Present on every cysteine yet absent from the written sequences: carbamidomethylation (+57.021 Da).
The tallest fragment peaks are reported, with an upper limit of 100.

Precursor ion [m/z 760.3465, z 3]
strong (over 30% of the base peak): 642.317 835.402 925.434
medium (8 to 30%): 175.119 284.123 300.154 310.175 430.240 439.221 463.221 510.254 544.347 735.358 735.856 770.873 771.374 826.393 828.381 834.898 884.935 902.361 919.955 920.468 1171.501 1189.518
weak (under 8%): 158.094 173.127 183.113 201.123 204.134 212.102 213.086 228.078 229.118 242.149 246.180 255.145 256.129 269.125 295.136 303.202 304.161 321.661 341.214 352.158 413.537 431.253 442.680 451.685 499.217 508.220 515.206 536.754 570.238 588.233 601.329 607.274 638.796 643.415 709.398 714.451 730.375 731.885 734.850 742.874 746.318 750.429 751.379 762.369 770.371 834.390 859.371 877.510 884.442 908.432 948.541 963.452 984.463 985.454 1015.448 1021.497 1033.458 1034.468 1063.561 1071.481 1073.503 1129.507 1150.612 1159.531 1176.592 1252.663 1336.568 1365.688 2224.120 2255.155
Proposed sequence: TFDHSASSSLSSFPGEPDSAPR
Confidence: 99%
Runners-up: -
Molecular formula: C97H143N27O37
Calculated monoisotopic mass: 2278.0138 Da
Intensity explained: 43%
Backbone bonds with an ion: 10 of 21
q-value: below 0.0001
Source protein: Protein Shroom2 (Shroom2, A2ALU4)
Protein positions: 739-760
Taxon: Mus musculus
Annotated peaks:
158.094: y1-NH3
173.127: int SL-CO
175.119: y1
183.113: int SL-H2O
201.123: int SL
213.086: int PD
255.145: y2-NH3
256.129: int SAP
284.123: int PGE
321.661: y6++
430.240: y4
451.685: b9-H2O++
463.221: y9++
508.220: b10-H2O++
536.754: y10++
588.233: b5
642.317: y6
746.318: b7
828.381: y8
902.361: b9-H2O
925.434: y9
1015.448: b10-H2O
1033.458: b10
1034.468: b10 isotope
1159.531: y11
1189.518: b12-H2O
1336.568: b13-H2O

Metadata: Biological source: Mus musculus. The sample: strain: Pkd1 flox/flox; Pax8rtTA; TetOCre; material: primary kidney cell culture; extract: anti-Anks3 immunoprecipitate, 75 kDa gel band. Cleaved with trypsin. Tandem mass spectra were obtained on Q Exactive Plus.